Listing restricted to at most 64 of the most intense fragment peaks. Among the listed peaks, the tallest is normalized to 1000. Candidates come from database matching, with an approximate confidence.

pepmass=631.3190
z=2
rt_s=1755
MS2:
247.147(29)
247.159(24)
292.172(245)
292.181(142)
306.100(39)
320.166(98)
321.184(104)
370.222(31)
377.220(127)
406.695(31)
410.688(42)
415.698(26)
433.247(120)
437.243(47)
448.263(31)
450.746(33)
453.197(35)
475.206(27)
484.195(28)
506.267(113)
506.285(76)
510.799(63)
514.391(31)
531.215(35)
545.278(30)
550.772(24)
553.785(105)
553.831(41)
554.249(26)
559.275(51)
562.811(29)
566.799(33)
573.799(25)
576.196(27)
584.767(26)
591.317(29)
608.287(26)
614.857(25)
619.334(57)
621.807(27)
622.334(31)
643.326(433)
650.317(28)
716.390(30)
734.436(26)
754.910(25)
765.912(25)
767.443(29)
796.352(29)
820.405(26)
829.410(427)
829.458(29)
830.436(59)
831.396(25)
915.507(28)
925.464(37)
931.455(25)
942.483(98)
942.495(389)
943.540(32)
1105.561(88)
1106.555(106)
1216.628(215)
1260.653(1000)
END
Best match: [Carbamidomethyl]-VYLWHETTR (confidence 0.75)
Peak identities: 377.220: y3 +TTR | 506.267: y4 +E | 643.326: y5 +H | 829.410: y6 +W | 942.495: y7 +L | 1105.561: y8 +Y | 320.166: b2 +[Carbamidomethyl]-VY | 433.247: b3 +L | 619.334: b4 +W | 406.695: y6-NH3^2 | 925.464: y7-NH3 | 292.172: a2 | 453.197: internal WHE | 1106.555: y8 M+1

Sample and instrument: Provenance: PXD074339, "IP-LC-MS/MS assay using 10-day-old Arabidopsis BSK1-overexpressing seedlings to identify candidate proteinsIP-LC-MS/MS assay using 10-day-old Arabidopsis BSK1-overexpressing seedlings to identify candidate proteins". Species: Arabidopsis thaliana. Conditions of this sample: material: seedlings; time: 10 days; extract: anti-GFP immunoprecipitation. Digestion protease: trypsin. Mass spectrometer: timsTOF Pro. Fragmentation method: CID.